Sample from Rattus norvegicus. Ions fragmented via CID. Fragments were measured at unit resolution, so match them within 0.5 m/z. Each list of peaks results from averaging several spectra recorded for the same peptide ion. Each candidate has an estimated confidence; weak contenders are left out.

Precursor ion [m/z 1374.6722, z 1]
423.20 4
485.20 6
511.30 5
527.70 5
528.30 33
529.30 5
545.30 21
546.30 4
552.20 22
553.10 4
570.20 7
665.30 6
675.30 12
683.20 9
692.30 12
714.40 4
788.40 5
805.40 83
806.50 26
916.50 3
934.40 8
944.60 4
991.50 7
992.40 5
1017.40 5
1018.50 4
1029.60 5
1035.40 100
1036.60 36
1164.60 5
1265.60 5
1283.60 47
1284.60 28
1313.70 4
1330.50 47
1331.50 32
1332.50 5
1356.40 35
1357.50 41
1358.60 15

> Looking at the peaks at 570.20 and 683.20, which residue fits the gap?
With a residue mass of 113.08, leucine or isoleucine (L/I) matches the gap of 113.00.

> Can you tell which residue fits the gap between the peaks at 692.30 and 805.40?
The gap amounts to 113.10; the matching residue is leucine or isoleucine (L/I) at residue mass 113.08.

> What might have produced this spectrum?
Q[Gln->pyro-Glu]VETELFPC[Carbamidomethyl]LR
How sure: 99%

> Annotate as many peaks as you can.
[(1035.40, "y8+"), (805.40, "y6+"), (1357.50, "precursor-NH3+"), (1036.60, "y8+ M+1"), (528.30, "y4-NH3+"), (806.50, "y6+ M+1"), (552.20, "b5-H2O+"), (545.30, "y4+"), (675.30, "y5-NH3+"), (692.30, "y5+"), (683.20, "b6+"), (934.40, "y7+"), (570.20, "b5+"), (665.30, "b6-H2O+"), (529.30, "y4-NH3+ M+1"), (1164.60, "y9+"), (553.10, "b5-H2O+ M+1"), (546.30, "y4+ M+1")]

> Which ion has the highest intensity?
The peak at m/z 1035.40 comes from y8+, that is, the last 8 residues (TELFPCLR), charge 1+.

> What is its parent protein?
Aldo-keto reductase family 7 member A3 (Akr7a3, P38918), residues 174 to 184.

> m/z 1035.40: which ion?
For m/z 1035.40, the assignment is y8+: the last 8 residues (TELFPCLR), charge 1+.

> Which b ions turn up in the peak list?
b5 and b6.